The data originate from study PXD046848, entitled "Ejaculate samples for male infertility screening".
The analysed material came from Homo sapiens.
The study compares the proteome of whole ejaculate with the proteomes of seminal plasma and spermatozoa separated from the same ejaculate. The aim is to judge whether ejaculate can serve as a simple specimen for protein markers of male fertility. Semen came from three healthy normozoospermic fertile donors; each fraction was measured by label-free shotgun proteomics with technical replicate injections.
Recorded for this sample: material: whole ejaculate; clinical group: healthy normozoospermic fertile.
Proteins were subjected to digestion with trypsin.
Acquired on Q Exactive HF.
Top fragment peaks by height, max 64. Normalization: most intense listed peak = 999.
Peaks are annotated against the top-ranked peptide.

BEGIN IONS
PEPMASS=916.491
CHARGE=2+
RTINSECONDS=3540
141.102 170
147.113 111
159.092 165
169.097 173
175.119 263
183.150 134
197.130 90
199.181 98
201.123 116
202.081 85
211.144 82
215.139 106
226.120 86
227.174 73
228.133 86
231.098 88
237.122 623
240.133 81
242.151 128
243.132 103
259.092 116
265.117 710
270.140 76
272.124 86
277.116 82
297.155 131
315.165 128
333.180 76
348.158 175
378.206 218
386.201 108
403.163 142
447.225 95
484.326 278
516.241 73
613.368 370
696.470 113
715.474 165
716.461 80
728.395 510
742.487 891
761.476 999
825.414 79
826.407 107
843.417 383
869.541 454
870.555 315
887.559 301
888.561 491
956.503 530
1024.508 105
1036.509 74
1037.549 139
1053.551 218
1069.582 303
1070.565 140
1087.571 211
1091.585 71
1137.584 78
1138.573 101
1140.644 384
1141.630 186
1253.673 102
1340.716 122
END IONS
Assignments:
175.119	y1 +R
484.326	y4 +PVI
613.368	y5 +E
728.395	y6 +D
843.417	y7 +D
956.503	y8 +L
1069.582	y9 +I
1140.644	y10 +A
1340.716	y12 +SL
265.117	b2 +TY
378.206	b3 +I
825.414	y7-H2O
826.407	y7-NH3
1087.571	b10-NH3
237.122	a2
297.155	int(INS-H2O)
315.165	int(INS)
386.201	int(NSLA)
ID: TYINSLAILDDEPVIR 99%
Mods: none
Calculated monoisotopic mass: 1830.9727 Da
Share of listed intensity explained: 41%
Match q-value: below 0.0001
Protein: Protein-glutamine gamma-glutamyltransferase 4 (TGM4, P49221)
Order taken from the database: T1-Y2, S5-L6, P13-I15